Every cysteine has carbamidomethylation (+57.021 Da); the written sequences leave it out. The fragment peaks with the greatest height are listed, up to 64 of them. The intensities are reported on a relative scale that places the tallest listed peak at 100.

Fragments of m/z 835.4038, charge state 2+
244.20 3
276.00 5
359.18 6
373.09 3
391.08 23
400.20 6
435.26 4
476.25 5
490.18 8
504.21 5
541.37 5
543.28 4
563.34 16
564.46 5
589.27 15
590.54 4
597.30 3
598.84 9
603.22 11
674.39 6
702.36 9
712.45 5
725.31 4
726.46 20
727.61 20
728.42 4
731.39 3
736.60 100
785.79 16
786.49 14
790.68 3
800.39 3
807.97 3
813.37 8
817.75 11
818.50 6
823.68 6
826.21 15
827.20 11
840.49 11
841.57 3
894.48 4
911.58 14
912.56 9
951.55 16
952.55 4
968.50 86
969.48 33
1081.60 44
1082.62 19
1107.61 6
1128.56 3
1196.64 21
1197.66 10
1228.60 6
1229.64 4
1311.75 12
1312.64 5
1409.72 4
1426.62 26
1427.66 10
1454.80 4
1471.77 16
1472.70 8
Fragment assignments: 244.20: y2 | 400.20: y3 | 563.34: y4 | 726.46: y5 | 840.49: y6 | 911.58: y7 | 968.50: y8 | 1081.60: y9 | 541.37: y9²⁺ | 1196.64: y10 | 598.84: y10²⁺ | 1311.75: y11 | 1471.77: y12 | 736.60: y12²⁺ | 785.79: y13²⁺ | 359.18: b3 | 589.27: b5 | 702.36: b6 | 1107.61: b10 | 1426.62: b12 | 894.48: y7-NH3 | 951.55: y8-NH3 | 1454.80: y12-NH3 | 727.61: y12-H2O²⁺ | 1409.72: b12-NH3 | 674.39: a6 | 731.39: a7 | 826.21: precursor-H2O²⁺ | 564.46: y4 M+1 | 841.57: y6 M+1 | 912.56: y7 M+1 | 952.55: y8-NH3 M+1 | 969.48: y8 M+1 | 1082.62: y9 M+1 | 1197.66: y10 M+1 | 1312.64: y11 M+1 | 1427.66: b12 M+1 | 1472.70: y12 M+1
Peptide matches: {"VVCDDIGANYYRPK": 0.99}
Modified residues: only the fixed ones; Elemental formula: C73H112N20O23S; Calculated mass: 1668.7930 Da; Matched intensity: 79%; From protein: Coproporphyrin III ferrochelatase (cpfC, P64124); Location: 274-287; Taxon: Staphylococcus aureus; Observed mass: 1668.793 Da; Stretches of unproven order: P13-K14

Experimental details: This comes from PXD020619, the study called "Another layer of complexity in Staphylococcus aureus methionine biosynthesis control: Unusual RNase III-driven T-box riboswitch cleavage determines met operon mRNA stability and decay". Species of origin: Staphylococcus aureus subsp. aureus str. Newman. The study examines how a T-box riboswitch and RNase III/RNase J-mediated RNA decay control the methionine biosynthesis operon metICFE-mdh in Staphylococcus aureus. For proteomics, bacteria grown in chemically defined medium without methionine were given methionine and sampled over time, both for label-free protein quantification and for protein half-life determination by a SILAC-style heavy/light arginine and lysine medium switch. Digestion enzyme: trypsin. Fragmented using CID. Fragment masses are of low resolution, good to about 0.5 m/z.